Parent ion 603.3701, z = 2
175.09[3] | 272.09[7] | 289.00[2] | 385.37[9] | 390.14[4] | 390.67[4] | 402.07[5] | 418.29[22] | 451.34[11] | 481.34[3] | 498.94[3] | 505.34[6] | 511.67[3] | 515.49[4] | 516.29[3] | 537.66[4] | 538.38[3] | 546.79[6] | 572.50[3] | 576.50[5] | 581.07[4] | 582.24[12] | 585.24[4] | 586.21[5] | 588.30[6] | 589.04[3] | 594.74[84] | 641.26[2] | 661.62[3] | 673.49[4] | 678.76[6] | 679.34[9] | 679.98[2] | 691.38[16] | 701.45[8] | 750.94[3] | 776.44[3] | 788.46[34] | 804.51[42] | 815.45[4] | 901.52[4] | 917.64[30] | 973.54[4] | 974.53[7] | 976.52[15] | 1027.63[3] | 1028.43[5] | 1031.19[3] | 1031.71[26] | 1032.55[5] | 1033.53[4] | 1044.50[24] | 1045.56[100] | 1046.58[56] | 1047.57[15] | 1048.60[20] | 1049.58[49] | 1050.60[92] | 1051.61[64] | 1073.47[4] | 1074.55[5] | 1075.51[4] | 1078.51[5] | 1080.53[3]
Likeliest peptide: (+304.21)-LSWILNR
ID confidence: 0.50
Other possibilities: (+304.21)-LSWLINR (0.50)
The I/L forms fit the peaks equally well.
Observed mass: 1204.726 Da
Peak labels for the first candidate: 175.09 -> y1 | 515.49 -> y4 | 701.45 -> y5 | 788.46 -> y6 | 418.29 -> b1 | 505.34 -> b2 | 691.38 -> b3 | 804.51 -> b4 | 917.64 -> b5 | 1031.71 -> b6 | 272.09 -> y2-NH3 | 673.49 -> b3-H2O | 594.74 -> precursor-H2O++ | 1032.55 -> b6 isotope

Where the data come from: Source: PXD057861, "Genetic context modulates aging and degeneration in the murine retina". This sample is of Mus musculus origin. Experimental condition: material: retina; mixed conditions: nine mouse strains at 4, 12 and 18 months, both sexes, plus pooled carrier channel. Proteins were subjected to digestion with trypsin. Instrument = Orbitrap Eclipse; fragmentation = CID. MS2 resolution: low (0.5 m/z tolerance).